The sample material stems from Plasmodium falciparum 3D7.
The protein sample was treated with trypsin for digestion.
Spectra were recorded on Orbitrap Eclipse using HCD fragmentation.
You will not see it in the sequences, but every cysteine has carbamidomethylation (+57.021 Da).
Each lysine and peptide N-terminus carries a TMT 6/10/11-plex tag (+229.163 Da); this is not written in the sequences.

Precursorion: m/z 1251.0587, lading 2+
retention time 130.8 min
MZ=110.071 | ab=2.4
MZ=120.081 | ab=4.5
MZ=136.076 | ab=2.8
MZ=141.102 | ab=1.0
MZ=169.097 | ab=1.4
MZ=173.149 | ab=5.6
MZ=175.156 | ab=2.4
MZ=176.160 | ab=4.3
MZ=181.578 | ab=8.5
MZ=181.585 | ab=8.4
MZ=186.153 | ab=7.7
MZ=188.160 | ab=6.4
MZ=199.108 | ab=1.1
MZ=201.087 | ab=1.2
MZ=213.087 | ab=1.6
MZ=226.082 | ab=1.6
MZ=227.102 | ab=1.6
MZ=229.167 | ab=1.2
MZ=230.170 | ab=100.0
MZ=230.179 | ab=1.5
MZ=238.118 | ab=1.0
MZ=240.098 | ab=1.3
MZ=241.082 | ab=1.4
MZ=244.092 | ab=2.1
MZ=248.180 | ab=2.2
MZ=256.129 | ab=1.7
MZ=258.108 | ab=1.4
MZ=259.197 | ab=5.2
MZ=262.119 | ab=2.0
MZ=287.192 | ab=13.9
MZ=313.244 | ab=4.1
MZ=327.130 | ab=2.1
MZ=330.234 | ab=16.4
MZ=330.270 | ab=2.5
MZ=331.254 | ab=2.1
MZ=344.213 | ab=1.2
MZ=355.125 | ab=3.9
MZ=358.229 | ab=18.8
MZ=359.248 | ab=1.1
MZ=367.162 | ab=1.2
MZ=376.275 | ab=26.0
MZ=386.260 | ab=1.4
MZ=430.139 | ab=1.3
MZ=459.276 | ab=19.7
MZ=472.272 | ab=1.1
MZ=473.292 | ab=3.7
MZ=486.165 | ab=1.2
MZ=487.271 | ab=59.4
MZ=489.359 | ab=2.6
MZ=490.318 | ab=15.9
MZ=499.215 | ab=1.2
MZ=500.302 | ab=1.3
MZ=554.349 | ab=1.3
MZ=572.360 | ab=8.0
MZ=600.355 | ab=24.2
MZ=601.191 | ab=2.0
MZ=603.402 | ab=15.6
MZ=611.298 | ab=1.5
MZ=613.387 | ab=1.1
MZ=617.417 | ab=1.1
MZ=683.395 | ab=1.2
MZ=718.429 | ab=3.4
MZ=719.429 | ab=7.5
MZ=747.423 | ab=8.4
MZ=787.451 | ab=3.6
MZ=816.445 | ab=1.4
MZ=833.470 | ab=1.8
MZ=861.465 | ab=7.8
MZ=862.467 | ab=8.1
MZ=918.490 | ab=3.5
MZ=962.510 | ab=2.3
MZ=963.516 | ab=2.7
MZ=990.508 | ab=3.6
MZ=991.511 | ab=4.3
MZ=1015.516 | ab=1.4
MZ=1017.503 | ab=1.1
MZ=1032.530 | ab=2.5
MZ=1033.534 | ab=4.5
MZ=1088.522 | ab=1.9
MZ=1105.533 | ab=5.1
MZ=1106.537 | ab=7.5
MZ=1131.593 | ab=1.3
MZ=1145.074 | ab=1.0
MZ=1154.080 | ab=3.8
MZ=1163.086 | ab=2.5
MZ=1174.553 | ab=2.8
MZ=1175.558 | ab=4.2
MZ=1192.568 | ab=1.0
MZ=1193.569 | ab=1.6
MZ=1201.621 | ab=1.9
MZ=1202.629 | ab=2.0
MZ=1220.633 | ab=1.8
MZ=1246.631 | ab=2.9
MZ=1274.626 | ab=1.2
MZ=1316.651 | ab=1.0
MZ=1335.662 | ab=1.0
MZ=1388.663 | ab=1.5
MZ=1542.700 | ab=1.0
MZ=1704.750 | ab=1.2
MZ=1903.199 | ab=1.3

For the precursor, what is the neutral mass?
The calculation (m/z − 1.00728) × 2 returns 2500.103 Da.

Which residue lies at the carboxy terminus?
Lysine, i.e. K.

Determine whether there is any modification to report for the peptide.
Yes, modified as follows: phosphorylation on S9 and phosphorylation on S13.

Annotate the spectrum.
y1: 376.275
y2: 490.318
y3: 603.402
y4: 718.429
b1: 287.192
b2: 358.229
b3: 487.271
b4: 600.355
b5: 747.423
b6: 861.465
b7: 990.508
b8: 1105.533
y1-NH3: 359.248
y2-NH3: 473.292
y5-H3PO4: 787.451
y6-H3PO4: 918.490
y7-H3PO4: 1032.530
y8-H3PO4: 1131.593
b9-H3PO4: 1174.553
a1: 259.197
a2: 330.234
a3: 459.276
a4: 572.360
a5: 719.429
a6: 833.470
a7: 962.510
internal-AE: 201.087
internal-NE-H2O: 226.082
internal-NE: 244.092
internal-FN: 262.119
immonium F: 120.081
tag ion: 230.170
b6+i: 862.467
a7+i: 963.516
b7+i: 991.511

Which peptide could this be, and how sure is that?
GAELFNEDS(ph)VNMS(ph)DINK 99%

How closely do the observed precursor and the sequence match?
The m/z calculates to 1251.0573, so the error is +1.1 ppm.

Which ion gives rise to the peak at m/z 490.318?
m/z: 490.318 | Ion: y2 | Description: the last 2 residues (NK), charge 1+

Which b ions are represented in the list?
b1, b2, b3, b4, b5, b6, b7 and b8.

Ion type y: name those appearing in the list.
y1, y2, y3 and y4.